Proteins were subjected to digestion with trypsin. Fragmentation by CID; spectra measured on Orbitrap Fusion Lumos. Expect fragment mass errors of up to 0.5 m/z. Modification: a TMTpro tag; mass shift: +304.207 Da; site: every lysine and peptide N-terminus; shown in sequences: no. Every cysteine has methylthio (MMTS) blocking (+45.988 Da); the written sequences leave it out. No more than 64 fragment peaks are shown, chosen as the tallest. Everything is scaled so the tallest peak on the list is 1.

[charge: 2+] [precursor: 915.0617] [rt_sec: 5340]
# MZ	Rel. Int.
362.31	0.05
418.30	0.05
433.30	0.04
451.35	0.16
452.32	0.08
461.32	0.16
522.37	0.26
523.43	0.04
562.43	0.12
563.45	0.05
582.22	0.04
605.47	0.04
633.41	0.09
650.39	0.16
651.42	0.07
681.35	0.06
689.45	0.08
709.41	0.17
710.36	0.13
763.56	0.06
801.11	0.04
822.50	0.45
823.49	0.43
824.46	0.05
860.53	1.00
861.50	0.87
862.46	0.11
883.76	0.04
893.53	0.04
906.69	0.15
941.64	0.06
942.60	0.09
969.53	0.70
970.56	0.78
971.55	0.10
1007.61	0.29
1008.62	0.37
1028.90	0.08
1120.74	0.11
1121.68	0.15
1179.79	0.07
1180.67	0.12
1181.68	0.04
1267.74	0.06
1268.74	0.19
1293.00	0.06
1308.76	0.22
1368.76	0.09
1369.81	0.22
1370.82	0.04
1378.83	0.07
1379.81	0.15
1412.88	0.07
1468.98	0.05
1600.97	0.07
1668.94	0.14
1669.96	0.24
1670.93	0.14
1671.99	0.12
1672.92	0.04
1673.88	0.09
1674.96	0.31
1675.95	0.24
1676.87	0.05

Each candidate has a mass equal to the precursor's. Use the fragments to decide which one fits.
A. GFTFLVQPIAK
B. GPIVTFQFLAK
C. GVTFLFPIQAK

C, that is, GVTFLFPIQAK. Counting the matched b and y ions gives 6 for A, 5 for B and 17 for C.

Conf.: 0.99
What each peak is:
451.35,y1
522.37,y2
650.39,y3
763.56,y4
860.53,y5
1007.61,y6
1120.74,y7
1267.74,y8
1368.76,y9
362.31,b1
461.32,b2
562.43,b3
709.41,b4
822.50,b5
969.53,b6
1179.79,b8
1378.83,b10
633.41,y3-NH3
681.35,a4
941.64,a6
523.43,y2 iso1
563.45,b3 iso1
651.42,y3 iso1